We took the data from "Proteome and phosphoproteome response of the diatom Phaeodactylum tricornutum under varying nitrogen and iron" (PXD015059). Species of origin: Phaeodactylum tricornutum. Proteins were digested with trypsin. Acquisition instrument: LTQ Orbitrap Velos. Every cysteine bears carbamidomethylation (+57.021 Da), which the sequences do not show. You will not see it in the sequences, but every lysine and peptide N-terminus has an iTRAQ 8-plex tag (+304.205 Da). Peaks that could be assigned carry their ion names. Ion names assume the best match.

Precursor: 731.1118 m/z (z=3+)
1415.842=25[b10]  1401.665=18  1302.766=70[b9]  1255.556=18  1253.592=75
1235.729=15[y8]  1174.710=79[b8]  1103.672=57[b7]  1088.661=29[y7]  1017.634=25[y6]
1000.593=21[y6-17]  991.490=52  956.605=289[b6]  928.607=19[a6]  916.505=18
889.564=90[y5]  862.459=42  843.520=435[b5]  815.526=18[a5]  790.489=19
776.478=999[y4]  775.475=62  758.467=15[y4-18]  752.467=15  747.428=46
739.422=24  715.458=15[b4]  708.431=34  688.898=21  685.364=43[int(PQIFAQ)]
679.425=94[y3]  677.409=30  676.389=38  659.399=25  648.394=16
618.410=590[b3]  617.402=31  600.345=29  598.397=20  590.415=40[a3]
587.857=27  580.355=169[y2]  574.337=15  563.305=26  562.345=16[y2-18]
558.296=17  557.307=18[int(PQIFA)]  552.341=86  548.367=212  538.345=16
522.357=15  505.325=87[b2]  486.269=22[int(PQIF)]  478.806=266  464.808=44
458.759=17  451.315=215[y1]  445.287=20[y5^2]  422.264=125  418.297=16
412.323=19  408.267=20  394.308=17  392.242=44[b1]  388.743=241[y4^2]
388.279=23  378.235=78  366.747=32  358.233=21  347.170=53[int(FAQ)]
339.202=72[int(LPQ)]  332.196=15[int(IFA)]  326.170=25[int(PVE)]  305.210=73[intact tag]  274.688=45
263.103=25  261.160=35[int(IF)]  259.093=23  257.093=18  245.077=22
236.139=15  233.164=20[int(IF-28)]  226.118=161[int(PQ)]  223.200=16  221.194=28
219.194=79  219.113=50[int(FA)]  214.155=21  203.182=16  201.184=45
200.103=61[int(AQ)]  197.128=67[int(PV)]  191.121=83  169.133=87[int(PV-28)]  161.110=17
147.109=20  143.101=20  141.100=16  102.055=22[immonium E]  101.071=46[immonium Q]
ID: SLLPQIFAQLPVEK
Probability: 0.99
PTMs: only the fixed ones
Chemical formula: C89[13C]14H171N23[15N]2O26
Error: -4.6 ppm
Bond coverage: 13 of 13
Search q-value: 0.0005